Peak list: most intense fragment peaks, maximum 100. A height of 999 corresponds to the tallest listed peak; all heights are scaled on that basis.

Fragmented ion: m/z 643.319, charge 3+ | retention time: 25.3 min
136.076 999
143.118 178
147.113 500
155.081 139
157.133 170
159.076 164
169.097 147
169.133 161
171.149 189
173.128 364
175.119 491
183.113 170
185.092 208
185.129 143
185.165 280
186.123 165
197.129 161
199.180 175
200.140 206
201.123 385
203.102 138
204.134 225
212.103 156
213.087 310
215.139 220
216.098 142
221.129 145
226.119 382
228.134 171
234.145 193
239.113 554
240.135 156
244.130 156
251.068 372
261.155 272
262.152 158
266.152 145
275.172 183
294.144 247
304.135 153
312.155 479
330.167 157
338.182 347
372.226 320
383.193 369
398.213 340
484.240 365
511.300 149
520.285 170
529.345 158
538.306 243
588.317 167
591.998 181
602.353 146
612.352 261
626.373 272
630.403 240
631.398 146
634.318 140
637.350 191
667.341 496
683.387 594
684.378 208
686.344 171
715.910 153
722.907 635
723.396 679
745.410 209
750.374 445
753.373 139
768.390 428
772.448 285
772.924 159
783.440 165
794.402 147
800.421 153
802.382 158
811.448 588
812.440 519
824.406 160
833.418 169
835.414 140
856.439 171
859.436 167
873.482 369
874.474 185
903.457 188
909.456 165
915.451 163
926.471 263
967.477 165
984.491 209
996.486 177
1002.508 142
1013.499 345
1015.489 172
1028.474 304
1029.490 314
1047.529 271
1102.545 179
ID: THVSLETFSNEATLHNK - secure
Modified residues: none
Monoisotopic mass: 1926.9436 Da
Explained intensity: 30%
Backbone bonds with an ion: 14 of 16
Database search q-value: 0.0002
Assignments: y6 (683.387); b2 (239.113); y7 (812.440); y1 (147.113); b6 (667.341); internal-SLE-H2O (312.155); b7-H2O (750.374); b7 (768.390); b3 (338.182); y9 (1013.499); y3 (398.213); y2 (261.155); y8 (926.471); y5 (612.352); b5 (538.306); b9-H2O (984.491); y9-NH3 (996.486); b5-H2O (520.285); y8-NH3 (909.456); b8 (915.451); internal-SLE (330.167); y2-NH3 (244.130); y4 (511.300); y7-H2O (794.402); b9 (1002.508)

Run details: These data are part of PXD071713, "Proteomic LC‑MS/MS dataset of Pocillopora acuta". The specimen is from Pocillopora acuta. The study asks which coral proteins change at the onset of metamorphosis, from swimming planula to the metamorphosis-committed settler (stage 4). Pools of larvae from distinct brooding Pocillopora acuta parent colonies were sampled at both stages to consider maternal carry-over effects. Recorded for this sample: material: whole larvae (pool of 10); time: planula larva. Proteins were cut into peptides with trypsin. Mass spectrometer Q Exactive HF, fragmentation HCD.